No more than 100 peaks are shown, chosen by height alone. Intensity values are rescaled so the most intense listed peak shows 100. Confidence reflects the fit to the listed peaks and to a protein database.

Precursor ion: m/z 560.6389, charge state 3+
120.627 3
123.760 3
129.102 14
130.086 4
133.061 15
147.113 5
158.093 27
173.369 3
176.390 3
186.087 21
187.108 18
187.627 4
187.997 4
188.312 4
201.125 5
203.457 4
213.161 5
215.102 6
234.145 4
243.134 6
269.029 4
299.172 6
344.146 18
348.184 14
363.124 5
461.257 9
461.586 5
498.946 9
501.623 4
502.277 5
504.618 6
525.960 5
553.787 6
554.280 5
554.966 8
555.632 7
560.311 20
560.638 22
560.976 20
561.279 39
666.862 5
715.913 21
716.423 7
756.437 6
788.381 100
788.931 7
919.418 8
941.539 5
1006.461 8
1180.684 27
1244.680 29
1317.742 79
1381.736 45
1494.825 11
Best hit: NALHM(+15.99)RPGVNIIGGSK (near certain, 99%)
PTMs: oxidation on M5
Precursor error: +0.7 ppm
Explained intensity: 49%
Cleavages seen: 8 of 15
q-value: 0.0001
Measured neutral mass: 1678.895 Da
Order taken from the database: N1-A2, M5-R6, P7-N10
Peak labels: y(1) (147.113) | y(2) (234.145) | y(4) (348.184) | y(10) (941.539) | y(12) (1244.680) | y(13) (1381.736) | y(14) (1494.825) | y(14)^3 (498.946) | b(2) (186.087) | b(3) (299.172) | b(10)^2 (553.787) | b(12)^2 (666.862) | y(1)-H2O (129.102) | y(1)-NH3 (130.086) | y(12)-CH4SO (1180.684) | y(13)-CH4SO (1317.742) | a(2) (158.093) | prec-NH3^3 (554.966) | prec^3 (560.638) | prec^3 13C (560.976)

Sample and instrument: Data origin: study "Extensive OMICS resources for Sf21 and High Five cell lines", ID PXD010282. Species listed for the study: Spodoptera frugiperda and Trichoplusia ni. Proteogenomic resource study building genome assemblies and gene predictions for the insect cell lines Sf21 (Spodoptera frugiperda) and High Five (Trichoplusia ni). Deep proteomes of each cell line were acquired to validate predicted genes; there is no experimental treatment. Proteolysis was carried out with trypsin. The software merged each recognised isotope cluster into one peak at charge 1.